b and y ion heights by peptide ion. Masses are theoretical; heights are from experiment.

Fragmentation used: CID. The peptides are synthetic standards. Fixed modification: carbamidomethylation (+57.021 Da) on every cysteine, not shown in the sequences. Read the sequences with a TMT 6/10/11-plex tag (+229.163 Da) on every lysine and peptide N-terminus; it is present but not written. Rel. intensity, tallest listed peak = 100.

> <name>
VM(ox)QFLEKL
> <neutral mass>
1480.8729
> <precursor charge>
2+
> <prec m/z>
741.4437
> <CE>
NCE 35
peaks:
productMz = 329.2386; i = 27; ion = b1
productMz = 476.2740; i = 7; ion = b2
productMz = 489.3598; i = 51; ion = y2
productMz = 577.3281; i = 1; ion = y7++
productMz = 604.3326; i = 15; ion = b3
productMz = 618.4024; i = 39; ion = y3
productMz = 675.8964; i = 100; ion = b7++
productMz = 731.4865; i = 31; ion = y4
productMz = 751.4010; i = 5; ion = b4
productMz = 864.4851; i = 13; ion = b5
productMz = 878.5549; i = 20; ion = y5
productMz = 993.5276; i = 27; ion = b6
productMz = 1006.6135; i = 16; ion = y6
productMz = 1153.6488; i = 22; ion = y7
//

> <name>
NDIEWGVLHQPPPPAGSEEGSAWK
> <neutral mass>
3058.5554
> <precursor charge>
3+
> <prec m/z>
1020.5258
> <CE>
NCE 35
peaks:
productMz = 376.2757; i = 1; ion = y1
productMz = 459.2401; i = 3; ion = b2
productMz = 562.3550; i = 2; ion = y2
productMz = 572.3242; i = 1; ion = b3
productMz = 633.3922; i = 3; ion = y3
productMz = 647.3431; i = 7; ion = b9++
productMz = 674.3408; i = 1; ion = y11++
productMz = 701.3668; i = 5; ion = b4
productMz = 711.3724; i = 33; ion = b10++
productMz = 722.8671; i = 26; ion = y12++
productMz = 759.8987; i = 4; ion = b11++
productMz = 771.3935; i = 18; ion = y13++
productMz = 777.4457; i = 4; ion = y5
productMz = 808.4252; i = 2; ion = b12++
productMz = 819.9199; i = 100; ion = y14++
productMz = 887.4460; i = 3; ion = b5
productMz = 906.4882; i = 2; ion = y6
productMz = 940.9965; i = 2; ion = b15++
productMz = 944.4675; i = 6; ion = b6
productMz = 952.4786; i = 2; ion = y16++
productMz = 1009.0207; i = 1; ion = y17++
productMz = 1043.5359; i = 10; ion = b7
productMz = 1077.5446; i = 2; ion = b18++
productMz = 1122.5629; i = 2; ion = y8
productMz = 1142.0658; i = 1; ion = b19++
productMz = 1156.6200; i = 13; ion = b8
productMz = 1179.5844; i = 4; ion = y9
productMz = 1180.1052; i = 1; ion = y20++
productMz = 1249.6111; i = 1; ion = b22++
productMz = 1293.6790; i = 8; ion = b9
productMz = 1301.1686; i = 4; ion = y22++
productMz = 1342.6508; i = 1; ion = b23++
productMz = 1347.6742; i = 3; ion = y11
productMz = 1421.7374; i = 30; ion = b10
productMz = 1444.7269; i = 6; ion = y12
productMz = 1541.7798; i = 6; ion = y13
productMz = 1638.8325; i = 18; ion = y14
//

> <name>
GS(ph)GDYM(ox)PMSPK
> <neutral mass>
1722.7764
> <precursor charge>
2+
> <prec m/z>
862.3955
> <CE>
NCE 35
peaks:
productMz = 287.1917; i = 3; ion = b1
productMz = 376.2757; i = 39; ion = y1
productMz = 454.1900; i = 13; ion = b2
productMz = 468.2482; i = 2; ion = y6++
productMz = 473.3285; i = 74; ion = y2
productMz = 511.2115; i = 3; ion = b3
productMz = 549.7799; i = 4; ion = y7++
productMz = 560.3605; i = 32; ion = y3
productMz = 607.2933; i = 8; ion = y8++
productMz = 626.2385; i = 44; ion = b4
productMz = 635.8041; i = 4; ion = y9++
productMz = 691.4010; i = 18; ion = y4
productMz = 719.3033; i = 4; ion = y10++
productMz = 788.4538; i = 100; ion = y5
productMz = 789.3018; i = 51; ion = b5
productMz = 935.4892; i = 15; ion = y6
productMz = 936.3372; i = 55; ion = b6
productMz = 1033.3899; i = 1; ion = b7
productMz = 1098.5525; i = 41; ion = y7
productMz = 1164.4304; i = 10; ion = b8
productMz = 1213.5795; i = 5; ion = y8
productMz = 1251.4624; i = 14; ion = b9
productMz = 1270.6010; i = 25; ion = y9
productMz = 1348.5153; i = 11; ion = b10
productMz = 1437.5992; i = 2; ion = y10
//

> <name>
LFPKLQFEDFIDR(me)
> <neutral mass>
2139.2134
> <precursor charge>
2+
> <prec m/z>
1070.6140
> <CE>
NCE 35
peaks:
productMz = 343.2543; i = 23; ion = b1
productMz = 417.2456; i = 2; ion = y3
productMz = 490.3227; i = 39; ion = b2
productMz = 564.3140; i = 66; ion = y4
productMz = 587.3754; i = 4; ion = b3
productMz = 593.3916; i = 5; ion = b6++
productMz = 598.8010; i = 6; ion = y9++
productMz = 666.9258; i = 3; ion = b7++
productMz = 679.3409; i = 20; ion = y5
productMz = 731.4471; i = 9; ion = b8++
productMz = 777.4299; i = 6; ion = y10++
productMz = 788.9606; i = 23; ion = b9++
productMz = 808.3835; i = 4; ion = y6
productMz = 825.9563; i = 44; ion = y11++
productMz = 862.4948; i = 19; ion = b10++
productMz = 899.4905; i = 100; ion = y12++
productMz = 919.0369; i = 20; ion = b11++
productMz = 944.6334; i = 20; ion = b4
productMz = 955.4520; i = 17; ion = y7
productMz = 976.5503; i = 82; ion = b12++
productMz = 1057.7174; i = 11; ion = b5
productMz = 1083.5105; i = 4; ion = y8
productMz = 1185.7760; i = 10; ion = b6
productMz = 1196.5946; i = 9; ion = y9
productMz = 1332.8444; i = 8; ion = b7
productMz = 1461.8870; i = 17; ion = b8
productMz = 1553.8525; i = 3; ion = y10
productMz = 1576.9139; i = 68; ion = b9
productMz = 1650.9053; i = 49; ion = y11
productMz = 1723.9823; i = 3; ion = b10
productMz = 1797.9736; i = 22; ion = y12
productMz = 1837.0664; i = 2; ion = b11
productMz = 1952.0934; i = 36; ion = b12
//

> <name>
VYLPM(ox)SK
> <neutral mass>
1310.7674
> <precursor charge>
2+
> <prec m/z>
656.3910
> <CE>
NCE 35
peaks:
productMz = 329.2386; i = 29; ion = b1
productMz = 354.2016; i = 3; ion = y4++
productMz = 376.2757; i = 7; ion = y1
productMz = 463.3078; i = 9; ion = y2
productMz = 492.3019; i = 42; ion = b2
productMz = 605.3860; i = 100; ion = b3
productMz = 610.3431; i = 3; ion = y3
productMz = 702.4388; i = 1; ion = b4
productMz = 707.3959; i = 67; ion = y4
productMz = 820.4800; i = 15; ion = y5
productMz = 849.4742; i = 2; ion = b5
productMz = 936.5062; i = 2; ion = b6
productMz = 983.5433; i = 31; ion = y6
//

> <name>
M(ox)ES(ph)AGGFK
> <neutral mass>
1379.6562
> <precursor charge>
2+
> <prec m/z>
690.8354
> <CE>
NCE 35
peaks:
productMz = 319.1972; i = 1; ion = y4++
productMz = 354.7157; i = 1; ion = y5++
productMz = 376.2757; i = 41; ion = y1
productMz = 377.2056; i = 19; ion = b1
productMz = 502.7362; i = 11; ion = y7++
productMz = 506.2482; i = 36; ion = b2
productMz = 523.3442; i = 21; ion = y2
productMz = 580.3656; i = 32; ion = y3
productMz = 637.3871; i = 57; ion = y4
productMz = 673.2466; i = 47; ion = b3
productMz = 708.4242; i = 100; ion = y5
productMz = 744.2837; i = 4; ion = b4
productMz = 801.3051; i = 12; ion = b5
productMz = 858.3266; i = 10; ion = b6
productMz = 875.4225; i = 28; ion = y6
productMz = 1004.4651; i = 3; ion = y7
productMz = 1005.3950; i = 21; ion = b7
//

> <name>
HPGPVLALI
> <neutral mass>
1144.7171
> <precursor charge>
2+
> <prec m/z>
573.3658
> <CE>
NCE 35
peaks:
productMz = 245.1860; i = 2; ion = y2
productMz = 359.2159; i = 9; ion = b5++
productMz = 367.2291; i = 14; ion = b1
productMz = 415.7579; i = 27; ion = b6++
productMz = 451.2765; i = 100; ion = b7++
productMz = 464.2819; i = 2; ion = b2
productMz = 507.8185; i = 55; ion = b8++
productMz = 521.3033; i = 3; ion = b3
productMz = 717.4245; i = 4; ion = b5
productMz = 779.5026; i = 9; ion = y8
productMz = 830.5086; i = 3; ion = b6
productMz = 901.5457; i = 4; ion = b7
//

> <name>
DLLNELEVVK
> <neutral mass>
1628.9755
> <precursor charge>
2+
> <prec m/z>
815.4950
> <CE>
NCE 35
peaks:
productMz = 345.1971; i = 86; ion = b1
productMz = 376.2757; i = 62; ion = y1
productMz = 458.2812; i = 16; ion = b2
productMz = 473.2946; i = 68; ion = y6++
productMz = 475.3441; i = 30; ion = y2
productMz = 530.3160; i = 4; ion = y7++
productMz = 571.3653; i = 24; ion = b3
productMz = 574.4125; i = 50; ion = y3
productMz = 586.8580; i = 10; ion = y8++
productMz = 643.4001; i = 6; ion = y9++
productMz = 685.4082; i = 26; ion = b4
productMz = 703.4551; i = 20; ion = y4
productMz = 927.5349; i = 16; ion = b6
productMz = 945.5818; i = 12; ion = y6
productMz = 1056.5775; i = 28; ion = b7
productMz = 1059.6248; i = 16; ion = y7
productMz = 1155.6459; i = 18; ion = b8
productMz = 1172.7089; i = 12; ion = y8
productMz = 1254.7142; i = 28; ion = b9
productMz = 1285.7928; i = 100; ion = y9
//